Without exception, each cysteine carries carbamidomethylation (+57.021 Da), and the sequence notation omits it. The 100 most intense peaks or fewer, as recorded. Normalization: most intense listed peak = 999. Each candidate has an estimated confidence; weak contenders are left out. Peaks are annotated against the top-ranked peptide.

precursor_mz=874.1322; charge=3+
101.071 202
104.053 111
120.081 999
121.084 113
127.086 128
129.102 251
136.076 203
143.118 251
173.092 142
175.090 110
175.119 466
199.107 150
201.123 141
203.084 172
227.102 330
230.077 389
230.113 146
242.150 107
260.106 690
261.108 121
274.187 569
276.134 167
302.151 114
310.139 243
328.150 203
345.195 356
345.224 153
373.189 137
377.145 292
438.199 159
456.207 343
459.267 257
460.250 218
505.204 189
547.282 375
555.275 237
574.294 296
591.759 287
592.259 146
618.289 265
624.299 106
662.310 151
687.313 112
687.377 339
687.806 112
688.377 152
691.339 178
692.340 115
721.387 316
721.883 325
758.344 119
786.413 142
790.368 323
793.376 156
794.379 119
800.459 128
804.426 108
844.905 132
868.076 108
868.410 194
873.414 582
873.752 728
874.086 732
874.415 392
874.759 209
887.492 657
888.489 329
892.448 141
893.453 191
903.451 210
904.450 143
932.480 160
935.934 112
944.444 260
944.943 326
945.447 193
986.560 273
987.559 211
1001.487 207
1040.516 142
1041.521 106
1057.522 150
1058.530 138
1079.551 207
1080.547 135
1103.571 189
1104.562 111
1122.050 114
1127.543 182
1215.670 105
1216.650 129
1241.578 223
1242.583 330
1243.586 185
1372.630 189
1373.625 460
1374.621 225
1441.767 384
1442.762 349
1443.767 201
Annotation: 175.119 y1+ +R; 345.224 y3+ +GL; 459.267 y4+ +N; 574.294 y5+ +D; 687.377 y6+ +L; 800.459 y7+ +L; 887.492 y8+ +S; 986.560 y9+ +V; 1215.670 y11+ +TQ; 1441.767 y13+ +PE; 721.387 y13++; 173.092 b2+ +TA; 691.339 b7+; 804.426 b8+ +L; 932.480 b9+ +Q; 1079.551 b10+ +F; 786.413 b8-H2O+; 310.139 int(PET-H2O); 328.150 int(PET); 456.207 int(PETQ); 555.275 int(PETQV); 101.071 Imm-Q; 120.081 Imm-F; 121.084 Imm-F iso1; 688.377 y6+ iso1; 692.340 b7+ iso1; 721.883 y13++ iso1; 888.489 y8+ iso1; 987.559 y9+ iso1; 1080.547 b10+ iso1; 1442.762 y13+ iso1; 1443.767 y13+ iso2
Best candidate: TATFAQALQFVPETQVSLLDNGLR with an M+1 precursor
P(correct): 90%
Calculated mass: 2618.3704 Da

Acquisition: The analysed material came from Homo sapiens. The sample: method: strong cation exchange fractionation; extract: strong cation exchange peptide fraction; fraction: SCX fraction 5. The spectra were recorded with HCD fragmentation.